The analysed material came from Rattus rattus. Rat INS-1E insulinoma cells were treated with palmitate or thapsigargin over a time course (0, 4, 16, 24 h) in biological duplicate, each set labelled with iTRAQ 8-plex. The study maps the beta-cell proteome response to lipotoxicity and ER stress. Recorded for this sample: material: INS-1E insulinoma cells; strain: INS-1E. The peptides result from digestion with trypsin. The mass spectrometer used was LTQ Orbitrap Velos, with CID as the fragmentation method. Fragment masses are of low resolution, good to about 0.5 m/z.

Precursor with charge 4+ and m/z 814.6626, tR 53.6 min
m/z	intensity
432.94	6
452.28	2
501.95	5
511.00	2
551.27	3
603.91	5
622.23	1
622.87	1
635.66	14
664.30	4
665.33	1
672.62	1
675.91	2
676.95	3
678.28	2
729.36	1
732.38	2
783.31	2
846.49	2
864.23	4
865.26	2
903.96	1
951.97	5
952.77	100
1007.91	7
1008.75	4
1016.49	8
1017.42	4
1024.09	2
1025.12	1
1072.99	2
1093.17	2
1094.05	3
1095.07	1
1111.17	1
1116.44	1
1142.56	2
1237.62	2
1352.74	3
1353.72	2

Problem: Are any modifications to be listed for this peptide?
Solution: Yes, the peptide carries an iTRAQ 8-plex tag on the N-terminus, oxidation on M1 and carbamidomethylation on C6.

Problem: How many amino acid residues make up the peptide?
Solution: Length: 26 residues.

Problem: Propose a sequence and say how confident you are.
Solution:
1. [+304.2054]-M[+15.9949]VIEAC[+57.0215]SLQPDIDILPHGDQTQIGER [confident]

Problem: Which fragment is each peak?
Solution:
| m/z | ion |
|---|---|
| 432.94 | b5++ |
| 551.27 | b2 |
| 635.66 | y17+++ |
| 664.30 | b3 |
| 665.33 | b3 M+1 |
| 676.95 | b9++ |
| 864.23 | b5 |
| 865.26 | b5 M+1 |
| 952.77 | y17++ |
| 1016.49 | y18++ |
| 1237.62 | y11 |
| 1352.74 | b9 |
| 1353.72 | b9 M+1 |

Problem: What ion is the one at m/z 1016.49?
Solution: The peak at m/z 1016.49 belongs to y18++, i.e. the last 18 residues (QPDIDILPHGDQTQIGER), charge 2+.